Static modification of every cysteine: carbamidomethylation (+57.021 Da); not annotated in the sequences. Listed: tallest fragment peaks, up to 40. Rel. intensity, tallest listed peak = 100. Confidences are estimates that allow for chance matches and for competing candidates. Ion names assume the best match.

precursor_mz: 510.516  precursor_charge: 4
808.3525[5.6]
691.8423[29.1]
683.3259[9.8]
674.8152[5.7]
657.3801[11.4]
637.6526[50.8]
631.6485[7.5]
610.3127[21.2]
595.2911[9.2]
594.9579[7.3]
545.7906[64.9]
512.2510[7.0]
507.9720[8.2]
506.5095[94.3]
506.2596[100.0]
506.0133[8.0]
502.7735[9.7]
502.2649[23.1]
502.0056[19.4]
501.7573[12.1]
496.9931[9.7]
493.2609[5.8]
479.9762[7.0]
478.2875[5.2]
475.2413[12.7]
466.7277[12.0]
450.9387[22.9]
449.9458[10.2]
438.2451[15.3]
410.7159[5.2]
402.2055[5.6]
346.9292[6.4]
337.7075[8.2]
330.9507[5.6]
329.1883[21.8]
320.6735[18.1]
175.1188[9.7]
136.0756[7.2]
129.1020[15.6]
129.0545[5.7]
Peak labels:
129.1020 → b2(2+)
136.0756 → immonium Y
175.1188 → y1
320.6735 → b5-17(2+)
329.1883 → b5(2+)
337.7075 → y5(2+)
402.2055 → b6-17(2+)
410.7159 → b6(2+)
438.2451 → y7(2+)
466.7277 → b7-17(2+)
475.2413 → b7(2+)
478.2875 → y3
506.0133 → p-18(4+)
506.2596 → p-17(4+)
506.5095 → p-17(4+) iso1
545.7906 → y9(2+)
594.9579 → y14(3+)
595.2911 → y14(3+) iso1
610.3127 → y10(2+)
637.6526 → y15(3+)
674.8152 → b11-17(2+)
683.3259 → b11(2+)
691.8423 → y11(2+)
Leading candidate: KKREDYESQSNPVFRR (0.99)
Modified residues: none | Calculated mass: 2038.0344 Da | Explained intensity: 75% | Order taken from the database: R3-D5, S8-Q9, S10-N11, P12-V13, F14-R15

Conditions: This sample is of Homo sapiens origin. Protein cleavage by trypsin. Fragmentation used: HCD.